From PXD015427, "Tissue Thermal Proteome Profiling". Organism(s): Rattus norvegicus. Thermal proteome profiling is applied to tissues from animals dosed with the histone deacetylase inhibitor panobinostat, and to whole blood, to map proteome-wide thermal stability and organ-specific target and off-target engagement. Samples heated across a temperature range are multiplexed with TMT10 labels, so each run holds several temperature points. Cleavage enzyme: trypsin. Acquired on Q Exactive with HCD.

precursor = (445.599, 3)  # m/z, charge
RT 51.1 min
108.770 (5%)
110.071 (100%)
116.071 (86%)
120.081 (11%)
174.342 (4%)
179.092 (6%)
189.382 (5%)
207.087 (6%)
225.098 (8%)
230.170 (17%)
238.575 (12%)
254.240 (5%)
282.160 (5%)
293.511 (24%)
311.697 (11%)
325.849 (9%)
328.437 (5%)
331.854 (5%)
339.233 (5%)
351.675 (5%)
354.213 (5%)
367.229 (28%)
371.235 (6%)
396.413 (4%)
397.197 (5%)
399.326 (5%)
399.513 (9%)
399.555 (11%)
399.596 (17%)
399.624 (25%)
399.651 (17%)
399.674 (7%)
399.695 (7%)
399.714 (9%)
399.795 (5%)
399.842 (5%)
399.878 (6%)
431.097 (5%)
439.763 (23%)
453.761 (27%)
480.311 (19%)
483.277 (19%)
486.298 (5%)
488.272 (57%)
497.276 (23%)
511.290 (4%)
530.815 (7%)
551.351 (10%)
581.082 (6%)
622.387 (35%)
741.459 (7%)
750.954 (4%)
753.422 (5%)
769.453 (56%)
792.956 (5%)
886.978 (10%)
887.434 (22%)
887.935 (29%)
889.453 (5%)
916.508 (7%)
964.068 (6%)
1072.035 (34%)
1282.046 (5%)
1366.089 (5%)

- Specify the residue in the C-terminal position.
  P, that is, proline.

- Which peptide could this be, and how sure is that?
  [TMT6plex]-HIAAFHSILP
Estimated probability: 0.99

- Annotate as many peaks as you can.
  116.071 y1, 367.229 b1, 480.311 b2, 551.351 b3, 622.387 b4, 311.697 b4++, 769.453 b5, 453.761 b6++, 497.276 b7++, 488.272 b7-H2O++, 339.233 a1, 741.459 a5, 207.087 int. HS-H2O, 225.098 int. HS, 110.071 immonium H, 120.081 immonium F, 230.170 intact tag